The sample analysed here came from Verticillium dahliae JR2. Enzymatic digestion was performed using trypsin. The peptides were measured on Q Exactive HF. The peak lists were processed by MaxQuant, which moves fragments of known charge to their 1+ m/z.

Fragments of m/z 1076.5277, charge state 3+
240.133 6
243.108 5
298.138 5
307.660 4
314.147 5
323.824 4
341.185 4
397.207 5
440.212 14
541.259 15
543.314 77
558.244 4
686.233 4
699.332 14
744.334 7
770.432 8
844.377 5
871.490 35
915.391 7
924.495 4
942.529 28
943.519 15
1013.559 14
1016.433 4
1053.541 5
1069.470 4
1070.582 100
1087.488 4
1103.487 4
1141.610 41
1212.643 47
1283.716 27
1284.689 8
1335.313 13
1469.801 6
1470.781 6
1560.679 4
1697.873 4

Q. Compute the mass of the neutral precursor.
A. It comes to 3226.561 Da, via (m/z − 1.00728) × 3.

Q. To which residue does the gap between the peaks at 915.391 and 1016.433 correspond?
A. With a residue mass of 101.048, threonine (T) matches the gap of 101.042.

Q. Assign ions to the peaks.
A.
mz,ion
543.314,y5
770.432,y7
871.490,y8
942.529,y9
1013.559,y10
1070.582,y11
1141.610,y12
1212.643,y13
1283.716,y14
1469.801,y16
298.138,b3
440.212,b5
541.259,b6
699.332,b8
915.391,b10
1016.433,b11
1087.488,b12
1053.541,y11-NH3
1069.470,b12-H2O
240.133,internal PAA
243.108,internal NQ
314.147,internal ANQ
397.207,internal PEAV

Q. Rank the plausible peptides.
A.
1. AEPAATSASETATDAANQASVAAAGAATNLPEAVK, 99%

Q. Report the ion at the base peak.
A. m/z 1070.582 is assigned as y11, that is, the last 11 residues (GAATNLPEAVK), charge 1+.

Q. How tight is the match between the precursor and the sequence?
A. Referenced to the computed m/z of 1076.5269, the error is +0.7 ppm.

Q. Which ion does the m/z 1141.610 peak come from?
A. The peak at m/z 1141.610 is assigned to y12, which represents the last 12 residues (AGAATNLPEAVK), charge 1+.